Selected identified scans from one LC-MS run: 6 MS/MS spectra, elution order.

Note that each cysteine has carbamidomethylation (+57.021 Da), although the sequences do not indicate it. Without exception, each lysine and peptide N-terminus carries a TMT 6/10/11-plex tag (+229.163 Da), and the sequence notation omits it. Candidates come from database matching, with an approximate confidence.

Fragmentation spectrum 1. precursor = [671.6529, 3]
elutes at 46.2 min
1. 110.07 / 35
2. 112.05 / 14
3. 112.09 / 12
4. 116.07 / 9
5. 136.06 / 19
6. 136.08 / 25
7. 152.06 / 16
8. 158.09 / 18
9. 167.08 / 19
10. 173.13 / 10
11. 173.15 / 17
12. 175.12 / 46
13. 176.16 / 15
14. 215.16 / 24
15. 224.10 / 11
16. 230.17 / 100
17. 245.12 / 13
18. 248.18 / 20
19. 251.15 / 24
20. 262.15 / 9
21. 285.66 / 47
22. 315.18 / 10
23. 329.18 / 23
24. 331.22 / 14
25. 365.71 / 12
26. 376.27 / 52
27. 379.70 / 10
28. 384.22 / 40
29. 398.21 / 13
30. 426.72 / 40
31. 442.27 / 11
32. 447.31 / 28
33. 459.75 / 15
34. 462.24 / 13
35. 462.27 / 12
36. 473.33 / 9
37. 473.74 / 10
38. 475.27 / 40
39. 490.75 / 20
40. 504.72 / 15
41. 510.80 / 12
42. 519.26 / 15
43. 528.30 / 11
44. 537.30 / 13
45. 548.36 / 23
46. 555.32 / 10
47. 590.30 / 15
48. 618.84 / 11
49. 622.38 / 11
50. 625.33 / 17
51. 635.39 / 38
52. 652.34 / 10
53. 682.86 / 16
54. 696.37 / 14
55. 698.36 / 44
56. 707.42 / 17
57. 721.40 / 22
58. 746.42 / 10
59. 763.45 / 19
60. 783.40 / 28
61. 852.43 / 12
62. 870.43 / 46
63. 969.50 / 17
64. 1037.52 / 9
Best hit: RDS(ph)STSTVSSAYTVSR, probable, 90% / RDSS(ph)TSTVSSAYTVSR, unlikely, 5%
Interpreted peaks under the best match: R-NH3 immonium at 112.09, Y immonium at 136.08, y1-NH3 at 158.09, y1 at 175.12, whole tag at 230.17, y2-NH3 at 245.12, b2^2+ at 251.15, y2 at 262.15, b3-H3PO4^2+ at 285.66, b4-H3PO4^2+ at 329.18, b5-H3PO4^2+ at 379.70, y4 at 462.27, b7-H3PO4^2+ at 473.74, y5 at 625.33, y6 at 696.37, y7 at 783.40, y8 at 870.43, y9 at 969.50

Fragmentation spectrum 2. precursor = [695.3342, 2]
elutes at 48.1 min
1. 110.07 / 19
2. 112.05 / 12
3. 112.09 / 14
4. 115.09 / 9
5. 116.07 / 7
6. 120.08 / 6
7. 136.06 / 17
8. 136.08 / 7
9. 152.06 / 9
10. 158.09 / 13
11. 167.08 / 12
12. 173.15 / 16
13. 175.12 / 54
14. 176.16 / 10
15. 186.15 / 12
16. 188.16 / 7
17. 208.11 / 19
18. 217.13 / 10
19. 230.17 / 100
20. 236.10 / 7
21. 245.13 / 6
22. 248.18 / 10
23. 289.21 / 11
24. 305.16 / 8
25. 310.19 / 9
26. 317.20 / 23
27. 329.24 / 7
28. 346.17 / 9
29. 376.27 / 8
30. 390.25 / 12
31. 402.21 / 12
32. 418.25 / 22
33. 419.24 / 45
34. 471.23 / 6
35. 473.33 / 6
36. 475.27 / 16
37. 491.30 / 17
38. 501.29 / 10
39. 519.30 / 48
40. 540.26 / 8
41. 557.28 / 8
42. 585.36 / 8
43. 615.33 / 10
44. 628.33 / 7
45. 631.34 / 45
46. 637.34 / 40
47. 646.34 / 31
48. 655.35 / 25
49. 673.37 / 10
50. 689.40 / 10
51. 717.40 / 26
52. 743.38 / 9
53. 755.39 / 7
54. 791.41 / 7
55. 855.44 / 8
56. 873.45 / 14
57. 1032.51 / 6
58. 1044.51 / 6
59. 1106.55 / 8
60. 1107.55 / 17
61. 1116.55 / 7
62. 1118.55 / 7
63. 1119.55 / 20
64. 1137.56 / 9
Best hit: STTPTSS(ph)PFR, probable, 90% / STTPTS(ph)SPFR, unlikely, 10%
Interpreted peaks under the best match: R-NH3 immonium at 112.09, F immonium at 120.08, y1-NH3 at 158.09, y1 at 175.12, whole tag at 230.17, a1 at 289.21, y2-NH3 at 305.16, b1 at 317.20, a2 at 390.25, y3-NH3 at 402.21, b2 at 418.25, y3 at 419.24, a3 at 491.30, b3-H2O at 501.29, b3 at 519.30, parent-H3PO4^2+ at 646.34, a5 at 689.40, b5 at 717.40, b7-H3PO4 at 873.45

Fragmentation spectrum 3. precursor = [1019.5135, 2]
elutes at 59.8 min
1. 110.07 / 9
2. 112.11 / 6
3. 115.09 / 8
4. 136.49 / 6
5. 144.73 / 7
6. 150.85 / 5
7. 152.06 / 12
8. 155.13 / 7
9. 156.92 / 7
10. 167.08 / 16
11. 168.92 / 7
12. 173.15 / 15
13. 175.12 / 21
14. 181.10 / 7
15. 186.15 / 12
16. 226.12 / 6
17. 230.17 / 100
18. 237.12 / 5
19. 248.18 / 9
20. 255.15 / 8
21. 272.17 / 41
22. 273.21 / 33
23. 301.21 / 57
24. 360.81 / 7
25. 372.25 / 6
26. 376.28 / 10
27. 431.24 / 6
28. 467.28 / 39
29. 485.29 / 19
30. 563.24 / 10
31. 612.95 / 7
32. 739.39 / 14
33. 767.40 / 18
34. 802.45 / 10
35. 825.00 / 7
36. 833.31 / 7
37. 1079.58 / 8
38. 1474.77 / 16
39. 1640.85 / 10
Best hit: APS(ph)PPEAALQPAPTEPR, probable, 90%
Interpreted peaks: y1 at 175.12, whole tag at 230.17, y2-NH3 at 255.15, y2 at 272.17, a1 at 273.21, b1 at 301.21, b3-H3PO4 at 467.28, y7 at 767.40, y10 at 1079.58

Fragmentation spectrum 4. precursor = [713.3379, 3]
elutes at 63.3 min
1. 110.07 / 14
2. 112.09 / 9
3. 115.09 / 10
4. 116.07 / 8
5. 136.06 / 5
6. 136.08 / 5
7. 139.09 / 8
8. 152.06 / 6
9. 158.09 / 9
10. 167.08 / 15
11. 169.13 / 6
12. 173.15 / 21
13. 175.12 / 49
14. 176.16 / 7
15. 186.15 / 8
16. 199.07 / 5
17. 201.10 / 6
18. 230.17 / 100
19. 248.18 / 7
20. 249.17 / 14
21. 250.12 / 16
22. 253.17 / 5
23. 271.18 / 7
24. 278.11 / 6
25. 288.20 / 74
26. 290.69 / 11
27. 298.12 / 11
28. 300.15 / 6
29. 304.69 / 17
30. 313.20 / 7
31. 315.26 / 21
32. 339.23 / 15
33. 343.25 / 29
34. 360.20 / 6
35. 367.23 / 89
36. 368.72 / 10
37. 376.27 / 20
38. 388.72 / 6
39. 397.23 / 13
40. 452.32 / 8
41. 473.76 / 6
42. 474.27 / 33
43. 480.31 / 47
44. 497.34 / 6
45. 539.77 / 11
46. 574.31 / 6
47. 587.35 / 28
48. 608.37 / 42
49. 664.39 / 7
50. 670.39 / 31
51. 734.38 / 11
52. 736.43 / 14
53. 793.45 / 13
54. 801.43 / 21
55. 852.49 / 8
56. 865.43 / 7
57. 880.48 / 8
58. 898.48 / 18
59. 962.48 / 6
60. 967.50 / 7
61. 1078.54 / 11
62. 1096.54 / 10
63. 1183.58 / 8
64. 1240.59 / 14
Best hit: HLQQGSES(ph)PMM(ox)IGELR, probable, 85% / HLQQGSES(ph)PM(ox)MIGELR, unlikely, 15%
Interpreted peaks under the best match: H immonium at 110.07, R-NH3 immonium at 112.09, y1-NH3 at 158.09, y1 at 175.12, whole tag at 230.17, y2-NH3 at 271.18, y2 at 288.20, internal IGE at 300.15, b3^2+ at 304.69, a1 at 339.23, b4-NH3^2+ at 360.20, b1 at 367.23, b4^2+ at 368.72, b5-NH3^2+ at 388.72, b5^2+ at 397.23, a2 at 452.32, y4 at 474.27, b2 at 480.31, b8-H3PO4^2+ at 539.77, y5 at 587.35, b3 at 608.37, y6-CH4SO at 670.39, y6 at 734.38, b4 at 736.43, b5 at 793.45, y7-CH4SO at 801.43, a6 at 852.49, y7 at 865.43, b6 at 880.48, y8-CH4SO at 898.48, y8 at 962.48, b8-H3PO4 at 1078.54

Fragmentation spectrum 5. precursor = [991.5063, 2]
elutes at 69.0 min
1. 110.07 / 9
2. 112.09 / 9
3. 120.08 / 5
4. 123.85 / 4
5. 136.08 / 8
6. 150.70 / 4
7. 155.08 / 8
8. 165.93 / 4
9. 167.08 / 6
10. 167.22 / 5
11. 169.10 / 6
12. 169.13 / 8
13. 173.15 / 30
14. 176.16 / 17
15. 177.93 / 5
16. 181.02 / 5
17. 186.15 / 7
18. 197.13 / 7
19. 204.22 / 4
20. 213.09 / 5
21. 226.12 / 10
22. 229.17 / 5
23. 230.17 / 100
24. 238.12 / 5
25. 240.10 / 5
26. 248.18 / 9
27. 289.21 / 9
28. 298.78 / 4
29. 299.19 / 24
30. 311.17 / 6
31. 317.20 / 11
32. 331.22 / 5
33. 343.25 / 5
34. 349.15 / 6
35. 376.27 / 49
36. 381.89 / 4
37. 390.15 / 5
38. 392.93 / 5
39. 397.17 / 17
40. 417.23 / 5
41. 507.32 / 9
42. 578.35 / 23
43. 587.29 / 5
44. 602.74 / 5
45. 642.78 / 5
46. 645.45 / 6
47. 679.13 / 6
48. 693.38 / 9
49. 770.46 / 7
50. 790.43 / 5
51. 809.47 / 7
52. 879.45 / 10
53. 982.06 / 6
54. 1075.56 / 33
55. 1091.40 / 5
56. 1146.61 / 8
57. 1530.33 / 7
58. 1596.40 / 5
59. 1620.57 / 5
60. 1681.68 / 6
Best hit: S(ph)PQTLAPVGEDAMK, confident, 98%
Interpreted peaks: whole tag at 230.17, y1 at 376.27, b1 at 397.17, y2 at 507.32, y3 at 578.35, y4 at 693.38, b6-H3PO4 at 809.47, y6 at 879.45, y8 at 1075.56, y9 at 1146.61

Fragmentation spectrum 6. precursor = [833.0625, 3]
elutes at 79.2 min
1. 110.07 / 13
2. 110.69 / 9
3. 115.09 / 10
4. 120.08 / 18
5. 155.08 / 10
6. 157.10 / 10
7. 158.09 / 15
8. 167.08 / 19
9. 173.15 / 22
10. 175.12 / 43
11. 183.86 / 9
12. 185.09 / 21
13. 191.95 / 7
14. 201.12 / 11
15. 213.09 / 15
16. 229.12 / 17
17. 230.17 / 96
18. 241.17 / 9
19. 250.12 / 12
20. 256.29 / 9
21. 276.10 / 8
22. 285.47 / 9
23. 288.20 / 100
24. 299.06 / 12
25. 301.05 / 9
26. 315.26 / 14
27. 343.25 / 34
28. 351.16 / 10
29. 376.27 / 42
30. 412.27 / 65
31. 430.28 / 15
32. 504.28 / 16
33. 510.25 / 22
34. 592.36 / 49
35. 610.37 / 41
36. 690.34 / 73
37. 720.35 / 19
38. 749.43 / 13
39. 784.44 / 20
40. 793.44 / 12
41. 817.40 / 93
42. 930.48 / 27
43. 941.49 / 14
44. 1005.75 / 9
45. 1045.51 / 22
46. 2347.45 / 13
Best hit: LS(ph)PTPSM(ox)QDGLDLPSETDLR, probable, 95%
Interpreted peaks: internal PS-CO at 157.10, y1-NH3 at 158.09, internal PS-H2O at 167.08, y1 at 175.12, internal PS at 185.09, internal LD-CO at 201.12, internal LD at 229.12, whole tag at 230.17, internal M(ox)Q at 276.10, y2 at 288.20, a1 at 315.26, b1 at 343.25, b2-H3PO4 at 412.27, y4 at 504.28, b2 at 510.25, b4-H3PO4 at 610.37, b4-H2O at 690.34, y6 at 720.35, y7 at 817.40, y8 at 930.48, b7-H3PO4 at 941.49, y9 at 1045.51

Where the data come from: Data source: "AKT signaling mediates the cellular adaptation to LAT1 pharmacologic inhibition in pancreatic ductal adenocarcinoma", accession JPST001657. Species: Homo sapiens. Proteins were digested with trypsin. Note that the instrument was Q Exactive.